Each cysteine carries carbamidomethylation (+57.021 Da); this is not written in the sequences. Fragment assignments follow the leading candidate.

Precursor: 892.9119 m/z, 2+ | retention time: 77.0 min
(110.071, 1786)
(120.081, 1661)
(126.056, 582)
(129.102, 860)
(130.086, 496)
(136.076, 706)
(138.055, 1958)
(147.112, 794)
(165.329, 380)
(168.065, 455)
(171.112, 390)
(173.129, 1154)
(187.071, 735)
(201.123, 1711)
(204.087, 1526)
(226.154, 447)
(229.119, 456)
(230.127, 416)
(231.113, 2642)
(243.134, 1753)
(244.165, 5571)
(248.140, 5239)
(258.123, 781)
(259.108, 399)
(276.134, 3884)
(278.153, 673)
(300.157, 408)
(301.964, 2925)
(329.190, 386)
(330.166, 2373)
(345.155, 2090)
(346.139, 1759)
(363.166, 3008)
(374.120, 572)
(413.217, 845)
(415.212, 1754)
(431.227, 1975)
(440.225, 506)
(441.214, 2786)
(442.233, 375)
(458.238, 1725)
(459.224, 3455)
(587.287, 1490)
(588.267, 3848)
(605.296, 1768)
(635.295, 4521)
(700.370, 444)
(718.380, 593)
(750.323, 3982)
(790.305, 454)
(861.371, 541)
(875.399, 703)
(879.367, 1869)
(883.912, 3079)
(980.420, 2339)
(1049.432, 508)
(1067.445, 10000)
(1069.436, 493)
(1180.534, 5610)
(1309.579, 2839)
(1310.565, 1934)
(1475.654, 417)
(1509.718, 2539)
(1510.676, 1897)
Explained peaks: 147.112 is y1; 278.153 is y2; 415.212 is y3; 635.295 is y5; 750.323 is y6; 879.367 is y7; 980.420 is y8; 1067.445 is y9; 1180.534 is y10; 1309.579 is y11; 276.134 is b2; 363.166 is b3; 605.296 is b5; 718.380 is b6; 129.102 is y1-H2O; 130.086 is y1-NH3; 861.371 is y7-H2O; 1049.432 is y9-H2O; 258.123 is b2-H2O; 259.108 is b2-NH3; 345.155 is b3-H2O; 346.139 is b3-NH3; 458.238 is b4-H2O; 459.224 is b4-NH3; 587.287 is b5-H2O; 588.267 is b5-NH3; 700.370 is b6-H2O; 248.140 is a2; 883.912 is precursor-H2O++; 173.129 is SL-CO internal; 201.123 is SL internal; 243.134 is LE internal; 330.166 is SLE internal; 110.071 is imm. H; 120.081 is imm. F; 136.076 is imm. Y
Candidate: QFSLEISTEN[+0.9840]GYHMK
Estimated probability: 99%
Mods: deamidation on N10
Molecular formula: C78H117N19O27S
Precursor mass error: +0.3 ppm
Matched intensity: 70%
Cleavages seen: 12 of 14
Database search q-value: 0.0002
Observed mass: 1783.809 Da

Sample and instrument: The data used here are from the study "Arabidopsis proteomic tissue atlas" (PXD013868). Sample source (organism): Arabidopsis thaliana. Sample details: strain: Columbia-0; genotype: wild type. The digest was prepared with trypsin. Recorded with HCD fragmentation (instrument: Q Exactive HF).